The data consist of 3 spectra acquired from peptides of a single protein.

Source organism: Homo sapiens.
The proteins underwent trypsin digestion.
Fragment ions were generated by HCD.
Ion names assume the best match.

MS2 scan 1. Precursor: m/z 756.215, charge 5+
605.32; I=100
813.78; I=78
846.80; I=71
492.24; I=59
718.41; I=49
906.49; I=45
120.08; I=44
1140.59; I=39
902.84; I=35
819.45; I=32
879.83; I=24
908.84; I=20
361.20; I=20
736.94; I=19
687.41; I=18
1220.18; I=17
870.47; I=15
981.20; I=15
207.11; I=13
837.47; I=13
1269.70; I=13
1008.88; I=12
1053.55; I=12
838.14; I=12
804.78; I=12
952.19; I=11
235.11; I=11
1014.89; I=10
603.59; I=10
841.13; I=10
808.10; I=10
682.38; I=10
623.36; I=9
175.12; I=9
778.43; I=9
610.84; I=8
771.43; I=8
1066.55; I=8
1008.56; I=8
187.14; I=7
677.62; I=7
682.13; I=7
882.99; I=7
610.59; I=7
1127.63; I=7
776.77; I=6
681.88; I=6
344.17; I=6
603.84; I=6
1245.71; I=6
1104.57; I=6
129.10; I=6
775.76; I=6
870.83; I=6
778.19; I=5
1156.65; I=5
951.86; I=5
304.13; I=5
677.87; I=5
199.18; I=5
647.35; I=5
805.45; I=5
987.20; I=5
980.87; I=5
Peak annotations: 175.12 = y1; 361.20 = y2; 492.24 = y3; 605.32 = y4; 718.41 = y5; 819.45 = y6; 906.49 = y7; 1053.55 = y8; 1140.59 = y9; 1245.71 = b10; 623.36 = b10^2+; 687.41 = b11^2+; 736.94 = b12^2+; 882.99 = b14^2+; 1127.63 = b18^2+; 813.78 = b20^3+; 1269.70 = b21^2+; 846.80 = b21^3+; 879.83 = b22^3+; 908.84 = b23^3+; 344.17 = y2-NH3; 207.11 = internal SF-CO; 235.11 = internal SF; 120.08 = imm F
Interpretation: NPYFRNKLIVKVYEVRSFGQVVSFSTLIMWR
Probability: 0.99

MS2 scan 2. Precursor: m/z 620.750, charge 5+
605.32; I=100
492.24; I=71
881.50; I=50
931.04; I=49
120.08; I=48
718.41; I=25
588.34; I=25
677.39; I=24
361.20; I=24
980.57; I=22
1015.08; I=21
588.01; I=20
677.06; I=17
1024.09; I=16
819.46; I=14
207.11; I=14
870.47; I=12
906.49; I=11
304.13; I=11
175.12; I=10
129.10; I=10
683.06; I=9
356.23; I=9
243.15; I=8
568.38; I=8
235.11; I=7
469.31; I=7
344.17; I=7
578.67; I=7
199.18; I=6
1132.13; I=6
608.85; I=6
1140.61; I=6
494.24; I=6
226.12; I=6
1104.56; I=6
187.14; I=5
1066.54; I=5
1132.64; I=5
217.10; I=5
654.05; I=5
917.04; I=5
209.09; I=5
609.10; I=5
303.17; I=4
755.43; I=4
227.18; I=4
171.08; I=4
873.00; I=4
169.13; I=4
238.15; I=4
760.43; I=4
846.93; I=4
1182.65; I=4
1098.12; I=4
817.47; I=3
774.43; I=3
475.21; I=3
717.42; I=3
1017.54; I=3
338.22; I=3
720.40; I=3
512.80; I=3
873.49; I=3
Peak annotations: 175.12 = y1; 361.20 = y2; 492.24 = y3; 605.32 = y4; 303.17 = y4^2+; 718.41 = y5; 819.46 = y6; 906.49 = y7; 243.15 = b2; 356.23 = b3; 469.31 = b4; 568.38 = b5; 881.50 = b15^2+; 588.01 = b15^3+; 931.04 = b16^2+; 980.57 = b17^2+; 654.05 = b17^3+; 1024.09 = b18^2+; 683.06 = b18^3+; 344.17 = y2-NH3; 475.21 = y3-NH3; 226.12 = b2-NH3; 338.22 = b3-H2O; 873.00 = b15-NH3^2+; 1015.08 = b18-H2O^2+; 1132.13 = b20-H2O^2+; 199.18 = internal LI-CO; 207.11 = internal SF-CO; 217.10 = internal SF-H2O; 227.18 = internal LI; 235.11 = internal SF; 120.08 = imm F; 588.34 = b15^3+ iso1
Interpretation: NKLIVKVYEVRSFGQVVSFSTLIMWR
Probability: 0.99

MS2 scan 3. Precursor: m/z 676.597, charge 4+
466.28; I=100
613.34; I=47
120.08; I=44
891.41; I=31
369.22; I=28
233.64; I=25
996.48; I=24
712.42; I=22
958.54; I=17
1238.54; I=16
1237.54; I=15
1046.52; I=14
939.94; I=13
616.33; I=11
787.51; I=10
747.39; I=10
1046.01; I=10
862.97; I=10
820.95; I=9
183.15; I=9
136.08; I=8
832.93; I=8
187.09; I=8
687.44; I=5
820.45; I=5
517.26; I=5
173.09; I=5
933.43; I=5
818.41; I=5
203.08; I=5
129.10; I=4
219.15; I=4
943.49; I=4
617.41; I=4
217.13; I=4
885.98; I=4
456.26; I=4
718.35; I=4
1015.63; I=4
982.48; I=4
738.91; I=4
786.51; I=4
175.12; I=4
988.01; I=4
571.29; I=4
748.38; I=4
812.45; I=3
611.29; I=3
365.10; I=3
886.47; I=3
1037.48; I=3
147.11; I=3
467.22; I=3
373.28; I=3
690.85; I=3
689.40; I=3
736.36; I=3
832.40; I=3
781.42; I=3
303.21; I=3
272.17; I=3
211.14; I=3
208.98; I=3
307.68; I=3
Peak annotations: 175.12 = y1; 272.17 = y2; 369.22 = y3; 466.28 = y4; 233.64 = y4^2+; 613.34 = y5; 712.42 = y6; 689.40 = y12^2+; 820.45 = y14^2+; 885.98 = y15^2+; 943.49 = y16^2+; 517.26 = b5; 616.33 = b6; 818.41 = b8; 933.43 = b9; 467.22 = b9^2+; 891.41 = b16^2+; 939.94 = b17^2+; 996.48 = b18^2+; 1046.01 = b19^2+; 173.09 = internal AT; 183.15 = internal PI-CO; 203.08 = internal MA; 211.14 = internal PI; 456.26 = internal GRLE; 120.08 = imm F; 820.95 = y14^2+ iso1; 1046.52 = b19^2+ iso1
Interpretation: SKATEVMADMFDGRLEPIVFPPPR
Probability: 0.99

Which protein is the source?
Testis-specific Y-encoded-like protein 6 (TSPYL6, Q8N831).

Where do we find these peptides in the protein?
SKATEVMADMFDGRLEPIVFPPPR (30-53), NPYFRNKLIVKVYEVRSFGQVVSFSTLIMWR (301-331), NKLIVKVYEVRSFGQVVSFSTLIMWR (306-331).

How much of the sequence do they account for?
Together they cover 55 out of 410 residues (13%).